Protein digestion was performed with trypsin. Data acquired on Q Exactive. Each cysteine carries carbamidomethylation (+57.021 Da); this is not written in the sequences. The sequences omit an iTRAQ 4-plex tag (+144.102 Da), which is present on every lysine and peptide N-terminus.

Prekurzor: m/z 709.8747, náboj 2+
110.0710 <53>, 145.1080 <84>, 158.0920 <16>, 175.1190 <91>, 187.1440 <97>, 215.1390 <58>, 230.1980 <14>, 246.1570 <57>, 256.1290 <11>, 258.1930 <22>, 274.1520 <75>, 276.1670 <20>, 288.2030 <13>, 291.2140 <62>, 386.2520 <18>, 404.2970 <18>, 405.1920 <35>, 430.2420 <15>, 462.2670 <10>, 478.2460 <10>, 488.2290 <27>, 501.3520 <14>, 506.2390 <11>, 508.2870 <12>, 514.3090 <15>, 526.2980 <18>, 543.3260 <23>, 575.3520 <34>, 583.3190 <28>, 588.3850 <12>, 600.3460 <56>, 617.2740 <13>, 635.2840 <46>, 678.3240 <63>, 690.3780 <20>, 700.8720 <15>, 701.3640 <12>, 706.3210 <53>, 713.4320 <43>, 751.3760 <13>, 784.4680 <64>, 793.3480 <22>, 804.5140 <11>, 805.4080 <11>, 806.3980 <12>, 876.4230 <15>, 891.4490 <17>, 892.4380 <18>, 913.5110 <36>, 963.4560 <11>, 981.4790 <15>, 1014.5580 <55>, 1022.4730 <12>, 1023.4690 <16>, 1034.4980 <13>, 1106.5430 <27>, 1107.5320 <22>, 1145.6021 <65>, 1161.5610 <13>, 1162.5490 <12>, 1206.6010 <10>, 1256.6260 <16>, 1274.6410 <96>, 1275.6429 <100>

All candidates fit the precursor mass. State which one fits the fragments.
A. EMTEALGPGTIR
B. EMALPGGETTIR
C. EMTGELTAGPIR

(A)

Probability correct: 99%
Peak identities: 175.1190 is y1, 288.2030 is y2, 543.3260 is y5, 600.3460 is y6, 713.4320 is y7, 784.4680 is y8, 913.5110 is y9, 1014.5580 is y10, 1145.6021 is y11, 274.1520 is b1, 405.1920 is b2, 506.2390 is b3, 635.2840 is b4, 706.3210 is b5, 876.4230 is b7, 158.0920 is y1-17, 526.2980 is y5-17, 583.3190 is y6-17, 488.2290 is b3-18, 617.2740 is b4-18, 246.1570 is a1, 478.2460 is a3, 678.3240 is a5, 700.8720 is p-18(2+), 701.3640 is p-17(2+), 187.1440 is int TI-28, 215.1390 is int TI, 256.1290 is int PGT, 145.1080 is intact tag